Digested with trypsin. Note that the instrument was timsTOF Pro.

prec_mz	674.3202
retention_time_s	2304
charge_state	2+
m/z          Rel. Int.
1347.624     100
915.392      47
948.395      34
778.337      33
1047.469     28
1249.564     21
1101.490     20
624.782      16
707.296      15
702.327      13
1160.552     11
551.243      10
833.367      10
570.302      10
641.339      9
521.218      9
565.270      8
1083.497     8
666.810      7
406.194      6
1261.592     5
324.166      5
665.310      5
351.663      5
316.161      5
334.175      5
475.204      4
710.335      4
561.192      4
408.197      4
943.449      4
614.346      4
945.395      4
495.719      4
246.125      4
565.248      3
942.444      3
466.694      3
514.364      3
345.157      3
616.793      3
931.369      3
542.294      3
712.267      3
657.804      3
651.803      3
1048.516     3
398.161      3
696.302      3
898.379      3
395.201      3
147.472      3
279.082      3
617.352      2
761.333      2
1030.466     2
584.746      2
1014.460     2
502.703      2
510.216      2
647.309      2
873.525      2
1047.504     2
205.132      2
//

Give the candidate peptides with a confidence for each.
VFSVHAWDSDGK (confidence 99%)

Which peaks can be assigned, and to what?
y4 406.194, y5 521.218, y6 707.296, y7 778.337, y8 915.392, y9 1014.460, y10 1101.490, y10^2+ 551.243, y11^2+ 624.782, b3 334.175, b5 570.302, b6 641.339, b8 942.444, b3-18 316.161, p-18^2+ 665.310, p 1347.624, SVH internal 324.166, SVHA internal 395.201, b8 isotope 943.449

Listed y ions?
y4, y5, y6, y7, y8, y9, y10 and y11.